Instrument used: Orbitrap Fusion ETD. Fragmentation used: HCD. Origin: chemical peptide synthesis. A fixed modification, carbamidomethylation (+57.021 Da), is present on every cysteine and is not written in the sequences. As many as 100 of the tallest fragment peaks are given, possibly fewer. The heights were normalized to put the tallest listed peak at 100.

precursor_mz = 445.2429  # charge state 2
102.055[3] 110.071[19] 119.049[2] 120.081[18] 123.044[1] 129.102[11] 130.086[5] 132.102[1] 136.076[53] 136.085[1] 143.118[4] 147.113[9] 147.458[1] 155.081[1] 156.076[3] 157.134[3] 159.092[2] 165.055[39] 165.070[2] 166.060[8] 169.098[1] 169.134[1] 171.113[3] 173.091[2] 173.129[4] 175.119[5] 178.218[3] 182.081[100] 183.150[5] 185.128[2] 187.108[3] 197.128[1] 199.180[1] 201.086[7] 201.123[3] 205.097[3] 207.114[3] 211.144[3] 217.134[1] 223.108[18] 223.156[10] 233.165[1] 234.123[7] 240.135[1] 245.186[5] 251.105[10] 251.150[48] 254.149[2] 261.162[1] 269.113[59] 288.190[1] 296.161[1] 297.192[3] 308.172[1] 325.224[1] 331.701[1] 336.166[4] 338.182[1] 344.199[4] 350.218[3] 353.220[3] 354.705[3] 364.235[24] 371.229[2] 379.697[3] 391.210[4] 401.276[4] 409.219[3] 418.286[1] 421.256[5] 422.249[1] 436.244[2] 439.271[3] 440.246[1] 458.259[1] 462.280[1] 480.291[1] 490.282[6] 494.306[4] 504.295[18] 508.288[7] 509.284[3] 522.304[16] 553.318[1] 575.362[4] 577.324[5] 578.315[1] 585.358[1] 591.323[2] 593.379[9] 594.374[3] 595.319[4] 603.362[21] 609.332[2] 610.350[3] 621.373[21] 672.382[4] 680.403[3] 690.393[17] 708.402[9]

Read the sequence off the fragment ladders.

Neutral mass 888.471 Da (precursor m/z 445.2429, 2+).

Reading from the N-terminal end, the b series starts at a proton (1.007):
b2 251.150: +250.143 = a gap that could be H + L/I
b3 364.235: +113.085 = L/I
b4 421.256: +57.021 = G
b5 522.304: +101.048 = T
b6 621.373: +99.069 = V
b7 708.402: +87.029 = S
Whole peptide (MH+, less water) minus the last b ion: 163.07 = Y

Reading, N- to C-terminus: [250.143 Da]LGTVSY (unresolved stretches are given as masses). Leu and Ile weigh the same, so both are written L.

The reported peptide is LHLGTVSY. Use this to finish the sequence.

- LH: calculated 250.143, observed 250.143
Whole peptide: calculated 888.471 Da, measured 888.471.

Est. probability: 99%
Ion assignments:
immonium H 110.071
immonium Y 136.076
int LG-CO 143.118
int VS-H2O 169.098
int LG 171.113
int TV-CO 173.129
y1 182.081
int VS 187.108
int TV 201.123
a2 223.156
y2-H2O 251.105
b2 251.150
y2 269.113
int HLG 308.172
b7++ 354.705
b3 364.235
int LGTV 371.229
y7-H2O++ 379.697
int HLGT 409.219
b4 421.256
a5 494.306
b5-H2O 504.295
b5 522.304
a6 593.379
a6 M+1 594.374
b6-H2O 603.362
b6 621.373
a7 680.403
b7-H2O 690.393
b7 708.402